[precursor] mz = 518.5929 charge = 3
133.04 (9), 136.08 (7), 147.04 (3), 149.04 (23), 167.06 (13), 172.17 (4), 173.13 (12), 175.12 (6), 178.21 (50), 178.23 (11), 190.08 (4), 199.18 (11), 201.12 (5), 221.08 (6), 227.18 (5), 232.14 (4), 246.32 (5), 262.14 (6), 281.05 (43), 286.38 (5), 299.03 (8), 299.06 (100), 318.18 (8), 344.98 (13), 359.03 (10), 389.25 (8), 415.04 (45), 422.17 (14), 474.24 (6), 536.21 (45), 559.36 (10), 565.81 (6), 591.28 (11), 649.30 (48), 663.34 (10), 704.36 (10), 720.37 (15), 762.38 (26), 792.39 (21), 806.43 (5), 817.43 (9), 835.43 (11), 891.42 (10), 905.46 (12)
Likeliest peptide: VGK[GG]TYELLNC[Carbamidomethyl]DK - 99%
Mods: a diglycine remnant of ubiquitin on K3 and carbamidomethylation on C10
Protein: Ribosomal RNA small subunit methyltransferase NEP1 (EMG1, Q92979)
Location: 57-68
Observed mass: 1552.757 Da
Order taken from the database: V1-Y5, D11-K12
What each peak is:
262.14	y2+ +DK
422.17	y3+ +C[Carbamidomethyl]
536.21	y4+ +N
649.30	y5+ +L
762.38	y6+ +L
891.42	y7+ +E
663.34	b5+
792.39	b6+ +E
905.46	b7+ +L
133.04	imm C(cam)
136.08	imm Y

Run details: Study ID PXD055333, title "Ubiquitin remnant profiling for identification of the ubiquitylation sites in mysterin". This one is from Homo sapiens. Experimental condition: strain: HEK293T; material: cells; extract: K-ε-GG ubiquitin remnant peptide enrichment. Digestion: trypsin. Fragment spectra were generated by HCD and measured on Orbitrap Fusion Lumos.